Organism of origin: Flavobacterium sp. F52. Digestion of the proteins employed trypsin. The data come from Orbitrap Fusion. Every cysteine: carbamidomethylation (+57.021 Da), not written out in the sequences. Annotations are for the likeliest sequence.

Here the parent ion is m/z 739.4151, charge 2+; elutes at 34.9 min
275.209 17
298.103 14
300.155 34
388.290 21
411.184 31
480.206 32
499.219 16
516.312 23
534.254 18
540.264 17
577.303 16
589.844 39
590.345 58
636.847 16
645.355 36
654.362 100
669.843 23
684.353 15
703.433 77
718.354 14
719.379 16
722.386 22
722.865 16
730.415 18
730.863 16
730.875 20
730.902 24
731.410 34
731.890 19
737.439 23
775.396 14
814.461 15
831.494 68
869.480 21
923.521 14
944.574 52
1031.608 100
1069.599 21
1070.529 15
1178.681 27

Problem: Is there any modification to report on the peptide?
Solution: None to report.

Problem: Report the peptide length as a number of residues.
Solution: 13 residues long.

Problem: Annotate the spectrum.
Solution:
275.209,y2
300.155,b3
388.290,y3
516.312,y9^2+
534.254,b5
589.844,y10^2+
645.355,y11-H2O^2+
654.362,y11^2+
703.433,y6
730.415,prec-H2O^2+
730.902,prec-NH3^2+
731.410,prec-NH3^2+ isotope
775.396,b7
814.461,y7-NH3
831.494,y7
944.574,y8
1031.608,y9
1178.681,y10

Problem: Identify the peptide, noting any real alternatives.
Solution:
1. GLEFSLQSDIIKK, 99%

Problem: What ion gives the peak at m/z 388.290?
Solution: m/z 388.290 is assigned as y3, that is, the last 3 residues (IKK), charge 1+.